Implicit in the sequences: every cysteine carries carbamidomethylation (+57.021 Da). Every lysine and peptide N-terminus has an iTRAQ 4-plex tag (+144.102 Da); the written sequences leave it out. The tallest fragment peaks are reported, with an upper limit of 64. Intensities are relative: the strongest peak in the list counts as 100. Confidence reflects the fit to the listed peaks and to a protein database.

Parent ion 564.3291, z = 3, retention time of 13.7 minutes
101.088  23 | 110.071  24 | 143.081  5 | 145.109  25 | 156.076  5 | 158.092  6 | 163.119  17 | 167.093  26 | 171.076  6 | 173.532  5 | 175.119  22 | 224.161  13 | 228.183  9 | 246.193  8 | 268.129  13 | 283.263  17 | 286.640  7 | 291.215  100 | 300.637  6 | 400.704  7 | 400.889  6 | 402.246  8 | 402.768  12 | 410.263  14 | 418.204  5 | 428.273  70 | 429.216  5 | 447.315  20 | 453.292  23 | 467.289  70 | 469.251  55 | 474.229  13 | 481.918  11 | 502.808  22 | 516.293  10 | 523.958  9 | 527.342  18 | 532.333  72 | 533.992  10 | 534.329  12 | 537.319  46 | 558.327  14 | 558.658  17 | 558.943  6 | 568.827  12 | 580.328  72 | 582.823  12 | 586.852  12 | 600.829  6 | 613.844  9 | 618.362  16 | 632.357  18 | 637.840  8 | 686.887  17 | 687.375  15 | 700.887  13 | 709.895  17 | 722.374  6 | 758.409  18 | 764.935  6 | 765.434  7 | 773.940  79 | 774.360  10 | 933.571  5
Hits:
#1 KDKEACVHK	very high, 99%
Modified residues: only the fixed ones
Monoisotopic mass: 1689.9683 Da
Backbone bonds with an ion: 8 of 8
Source protein: Serotransferrin (TF, P02787)
Residues: 610-618
Measured neutral mass: 1689.965 Da
Fragment assignments:
101.088  23 (n/a) | 110.071  24 (imm(H)) | 143.081  5 (n/a) | 145.109  25 (whole tag) | 156.076  5 (n/a) | 158.092  6 (n/a) | 163.119  17 (n/a) | 167.093  26 (n/a) | 171.076  6 (n/a) | 173.532  5 (n/a) | 175.119  22 (n/a) | 224.161  13 (n/a) | 228.183  9 (n/a) | 246.193  8 (n/a) | 268.129  13 (n/a) | 283.263  17 (n/a) | 286.640  7 (n/a) | 291.215  100 (y1) | 300.637  6 (n/a) | 400.704  7 (n/a) | 400.889  6 (n/a) | 402.246  8 (internal KE) | 402.768  12 (b3(2+)) | 410.263  14 (y2-H2O) | 418.204  5 (n/a) | 428.273  70 (y2) | 429.216  5 (n/a) | 447.315  20 (n/a) | 453.292  23 (n/a) | 467.289  70 (b4(2+)) | 469.251  55 (n/a) | 474.229  13 (n/a) | 481.918  11 (n/a) | 502.808  22 (b5(2+)) | 516.293  10 (n/a) | 523.958  9 (n/a) | 527.342  18 (y3) | 532.333  72 (b2) | 533.992  10 (n/a) | 534.329  12 (n/a) | 537.319  46 (n/a) | 558.327  14 (precursor-H2O(3+)) | 558.658  17 (precursor-NH3(3+)) | 558.943  6 (n/a) | 568.827  12 (n/a) | 580.328  72 (y7(2+)) | 582.823  12 (b6(2+)) | 586.852  12 (n/a) | 600.829  6 (n/a) | 613.844  9 (n/a) | 618.362  16 (n/a) | 632.357  18 (b7(2+)) | 637.840  8 (y8(2+)) | 686.887  17 (n/a) | 687.375  15 (y4) | 700.887  13 (b8(2+)) | 709.895  17 (n/a) | 722.374  6 (n/a) | 758.409  18 (y5) | 764.935  6 (n/a) | 765.434  7 (n/a) | 773.940  79 (n/a) | 774.360  10 (n/a) | 933.571  5 (b4)

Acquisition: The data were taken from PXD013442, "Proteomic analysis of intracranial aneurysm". Sample source (organism): Homo sapiens. Peptides were generated by digestion with trypsin. Fragmentation: HCD; instrument: LTQ Orbitrap.